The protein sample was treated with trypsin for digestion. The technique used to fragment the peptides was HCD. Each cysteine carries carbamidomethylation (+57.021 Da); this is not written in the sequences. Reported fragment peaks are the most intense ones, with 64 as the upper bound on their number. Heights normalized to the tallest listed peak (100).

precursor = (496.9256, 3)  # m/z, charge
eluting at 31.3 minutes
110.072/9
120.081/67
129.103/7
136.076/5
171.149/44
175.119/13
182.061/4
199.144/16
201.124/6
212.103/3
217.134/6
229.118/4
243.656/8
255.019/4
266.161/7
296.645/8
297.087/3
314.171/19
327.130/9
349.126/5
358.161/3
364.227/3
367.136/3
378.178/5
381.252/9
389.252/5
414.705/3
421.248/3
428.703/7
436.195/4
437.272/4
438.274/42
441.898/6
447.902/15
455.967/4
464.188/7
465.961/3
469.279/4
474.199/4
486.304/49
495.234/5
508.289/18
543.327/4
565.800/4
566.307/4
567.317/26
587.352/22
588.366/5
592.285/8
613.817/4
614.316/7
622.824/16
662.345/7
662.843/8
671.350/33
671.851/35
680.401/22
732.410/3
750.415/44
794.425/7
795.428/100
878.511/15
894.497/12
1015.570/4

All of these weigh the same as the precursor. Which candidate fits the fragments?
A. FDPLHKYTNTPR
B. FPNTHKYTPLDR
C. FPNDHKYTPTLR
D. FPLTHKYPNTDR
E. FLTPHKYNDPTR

Best fit: C

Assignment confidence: 99%
Peak identities: {"imm. H": 110.07, "imm. F": 120.08, "imm. Y": 136.08, "y1": 175.12, "internal PN": 212.10, "a2": 217.13, "y4^2": 243.66, "internal HK": 266.16, "internal PND": 327.13, "internal NDH": 367.14, "y3": 389.25, "y11^3": 447.90, "internal PNDH": 464.19, "y4-NH3": 469.28, "b4": 474.20, "y4": 486.30, "internal NDHK": 495.23, "y8^2": 508.29, "y9^2": 565.80, "y9^2 isotope": 566.31, "y5": 587.35, "b10-H2O^2": 592.29, "y10-H2O^2": 613.82, "y10-NH3^2": 614.32, "y10^2": 622.82, "y11-H2O^2": 662.35, "y11-NH3^2": 662.84, "y11^2": 671.35, "y11^2 isotope": 671.85, "y6-H2O": 732.41, "y6": 750.42, "y7": 878.51, "y8": 1015.57}